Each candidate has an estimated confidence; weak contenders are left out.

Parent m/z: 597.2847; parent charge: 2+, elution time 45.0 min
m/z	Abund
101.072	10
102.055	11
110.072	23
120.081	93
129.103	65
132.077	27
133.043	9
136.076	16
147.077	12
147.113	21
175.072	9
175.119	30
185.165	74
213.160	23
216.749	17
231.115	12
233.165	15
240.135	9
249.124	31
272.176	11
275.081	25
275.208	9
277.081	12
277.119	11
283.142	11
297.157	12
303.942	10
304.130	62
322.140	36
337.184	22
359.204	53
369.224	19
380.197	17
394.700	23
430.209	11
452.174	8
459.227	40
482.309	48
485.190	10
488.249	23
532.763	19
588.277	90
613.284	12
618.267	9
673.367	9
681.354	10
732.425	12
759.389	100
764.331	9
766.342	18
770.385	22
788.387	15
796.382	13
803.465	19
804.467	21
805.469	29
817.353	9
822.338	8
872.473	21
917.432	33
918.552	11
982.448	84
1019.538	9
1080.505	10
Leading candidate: EFFN[-17.0265]GKEPSR - fair, 75%; alternatively other - speculative, 25%
Measured neutral mass: 1192.555 Da
Fragment matches: 102.055 is a1+ | 120.081 is immonium F | 175.119 is y1+ | 249.124 is a2+ | 277.119 is b2+ | 283.142 is int. N[-17.0265]GK | 337.184 is y6++ | 359.204 is y3+ | 430.209 is int. FN[-17.0265]GK | 459.227 is y8++ | 488.249 is y4+ | 532.763 is y9++ | 588.277 is prec-H2O++ | 673.367 is y6+ | 770.385 is y7+ | 817.353 is b7-H2O+ | 917.432 is y8+

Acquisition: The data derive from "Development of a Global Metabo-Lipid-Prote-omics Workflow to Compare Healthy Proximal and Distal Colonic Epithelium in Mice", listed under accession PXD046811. In terms of species, the sample is from Mus musculus. The sample: genotype: wild type; health: healthy. The sample was digested using trypsin. Fragmentation by HCD; spectra measured on Q Exactive HF-X.